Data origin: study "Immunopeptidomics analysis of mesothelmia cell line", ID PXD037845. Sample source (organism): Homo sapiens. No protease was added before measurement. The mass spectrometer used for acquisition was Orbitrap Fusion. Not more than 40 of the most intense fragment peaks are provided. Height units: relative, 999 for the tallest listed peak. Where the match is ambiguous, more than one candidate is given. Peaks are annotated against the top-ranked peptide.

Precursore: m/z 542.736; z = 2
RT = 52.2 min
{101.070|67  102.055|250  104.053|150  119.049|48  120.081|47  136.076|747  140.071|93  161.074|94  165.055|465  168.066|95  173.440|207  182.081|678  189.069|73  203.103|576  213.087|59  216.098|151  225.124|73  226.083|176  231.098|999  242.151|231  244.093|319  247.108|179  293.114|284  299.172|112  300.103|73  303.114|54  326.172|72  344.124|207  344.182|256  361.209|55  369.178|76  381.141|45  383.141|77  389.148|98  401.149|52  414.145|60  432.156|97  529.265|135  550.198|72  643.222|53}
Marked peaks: 182.08 is y1 +Y, 231.10 is b2 +TE, 344.18 is b3 +L, 529.27 is b5 +QG, 293.11 is y2-H2O, 213.09 is b2-H2O, 326.17 is b3-H2O, 203.10 is a2, 161.07 is GM-CO internal, 189.07 is GM internal, 216.10 is NE-CO internal, 226.08 is NE-H2O internal, 242.15 is LQ internal, 244.09 is NE internal, 299.17 is LQG internal, 303.11 is GMN internal, 432.16 is GMNE internal, 101.07 is Q immonium, 102.06 is E immonium, 104.05 is M immonium, 136.08 is Y immonium
Plausible peptides:
#1 TELQGMNEY: good
Monoisotopic mass: 1083.4543 Da; Matched intensity: 73%; Cleavages seen: 4 of 8; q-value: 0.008; Source protein: Chromodomain-helicase-DNA-binding protein 4 (CHD4, Q14839); Observed mass: 1083.457 Da